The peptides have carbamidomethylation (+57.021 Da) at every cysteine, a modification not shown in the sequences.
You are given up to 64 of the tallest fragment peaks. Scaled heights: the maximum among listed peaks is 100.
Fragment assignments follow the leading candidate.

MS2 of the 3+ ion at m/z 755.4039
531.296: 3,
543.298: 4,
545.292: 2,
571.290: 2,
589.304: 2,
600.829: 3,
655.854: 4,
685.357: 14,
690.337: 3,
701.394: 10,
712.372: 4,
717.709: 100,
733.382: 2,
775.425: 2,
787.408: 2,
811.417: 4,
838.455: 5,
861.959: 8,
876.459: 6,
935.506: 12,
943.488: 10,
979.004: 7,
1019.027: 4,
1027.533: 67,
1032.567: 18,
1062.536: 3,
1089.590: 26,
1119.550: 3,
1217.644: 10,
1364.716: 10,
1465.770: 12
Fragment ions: 531.296 = y4, 545.292 = y10(2+), 589.304 = internal PAYTK[+27.9949], 685.357 = y18(3+), 701.394 = y6, 717.709 = y19(3+), 733.382 = y13(2+), 811.417 = y14(2+), 838.455 = y7, 861.959 = y15(2+), 935.506 = y8, 943.488 = y16(2+), 979.004 = y17(2+), 1019.027 = y18-NH3(2+), 1027.533 = y18(2+), 1032.567 = y9, 1089.590 = y10, 1217.644 = y11, 1364.716 = y12, 1465.770 = y13
Top hit: IPPAYTK[+27.9949]TFQGPPHGIQVER
Confidence: probable, 90%
Molecular formula: C104H158N28O29 | Mass error: +6.6 ppm | Intensity explained: 91% | Bond coverage: 15 of 19 | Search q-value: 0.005 | Observed mass: 2263.190 Da | Residues whose order the peaks leave open: G15-I16, Q17-R20

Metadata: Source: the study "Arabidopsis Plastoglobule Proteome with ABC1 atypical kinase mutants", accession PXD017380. Sample organism: Arabidopsis thaliana. Conditions of this sample: strain: Col-0; time: 2.5 weeks growth; medium: soil, 16 hour photoperiod. Enzyme used for proteolysis: trypsin. Instrument = Q Exactive.